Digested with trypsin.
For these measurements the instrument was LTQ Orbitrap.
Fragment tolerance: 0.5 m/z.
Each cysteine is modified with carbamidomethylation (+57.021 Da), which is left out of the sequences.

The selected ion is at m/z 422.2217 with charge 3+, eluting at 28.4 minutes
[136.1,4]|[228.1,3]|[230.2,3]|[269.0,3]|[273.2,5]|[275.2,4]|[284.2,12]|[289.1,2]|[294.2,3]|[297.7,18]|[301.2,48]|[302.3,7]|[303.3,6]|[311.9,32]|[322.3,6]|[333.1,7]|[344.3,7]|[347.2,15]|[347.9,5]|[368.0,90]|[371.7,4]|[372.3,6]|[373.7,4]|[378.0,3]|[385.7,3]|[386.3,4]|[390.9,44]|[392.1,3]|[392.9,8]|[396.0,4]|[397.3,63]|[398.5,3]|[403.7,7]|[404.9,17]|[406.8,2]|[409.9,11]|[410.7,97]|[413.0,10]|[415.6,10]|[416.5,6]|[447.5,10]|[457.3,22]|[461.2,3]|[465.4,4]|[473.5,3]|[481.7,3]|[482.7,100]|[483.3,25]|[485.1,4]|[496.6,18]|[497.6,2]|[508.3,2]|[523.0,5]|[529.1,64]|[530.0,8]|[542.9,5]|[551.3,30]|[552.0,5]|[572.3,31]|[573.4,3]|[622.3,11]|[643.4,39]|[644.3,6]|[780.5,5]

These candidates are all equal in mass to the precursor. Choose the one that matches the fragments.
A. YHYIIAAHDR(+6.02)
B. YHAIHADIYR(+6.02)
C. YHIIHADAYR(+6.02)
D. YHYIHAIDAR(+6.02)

B, peptide YHAIHADIYR(+6.02). b and y ions that find a matching peak: 8 for A, 19 for B, 10 for C and 7 for D.

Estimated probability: 99%
Labelled peaks: 482.7 = y8++, 368.0 = y9+++, 301.2 = b2, 390.9 = y6++, 643.4 = y5, 311.9 = b5++, 572.3 = y4, 551.3 = y9++, 457.3 = y3, 404.9 = b7++, 347.2 = b6++, 622.3 = b5, 447.5 = y7++, 644.3 = y5 13C, 780.5 = y6, 273.2 = a2, 573.4 = y4 13C